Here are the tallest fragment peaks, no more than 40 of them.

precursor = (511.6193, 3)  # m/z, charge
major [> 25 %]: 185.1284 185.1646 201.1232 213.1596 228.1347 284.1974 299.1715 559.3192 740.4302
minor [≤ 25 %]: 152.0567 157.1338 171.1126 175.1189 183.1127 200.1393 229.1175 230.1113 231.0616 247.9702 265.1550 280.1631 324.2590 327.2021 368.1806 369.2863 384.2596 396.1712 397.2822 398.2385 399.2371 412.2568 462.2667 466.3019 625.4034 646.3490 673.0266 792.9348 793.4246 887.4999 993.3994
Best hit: RIEILDFSPTSVR (confident)
Modifications: none | Chemical formula: C68H113N19O21 | Monoisotopic mass: 1531.8358 Da | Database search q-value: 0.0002 | Measured neutral mass: 1531.836 Da | Order taken from the database: R1-E3, T10-V12
Marked peaks: 175.1189 y1+, 462.2667 y4+, 559.3192 y5+, 280.1631 y5++, 646.3490 y6+, 793.4246 y7+, 399.2371 b3+, 625.4034 b5+, 740.4302 b6+, 887.4999 b7+

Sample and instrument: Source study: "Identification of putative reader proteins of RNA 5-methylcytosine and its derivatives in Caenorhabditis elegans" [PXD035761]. Taxon: Caenorhabditis elegans. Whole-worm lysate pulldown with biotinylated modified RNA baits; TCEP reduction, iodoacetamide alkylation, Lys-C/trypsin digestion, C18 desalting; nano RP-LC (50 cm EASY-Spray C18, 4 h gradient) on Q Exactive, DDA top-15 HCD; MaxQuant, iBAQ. Digestion: trypsin. Recorded on Q Exactive. Charge deconvolution was applied to those fragments whose charge was readable.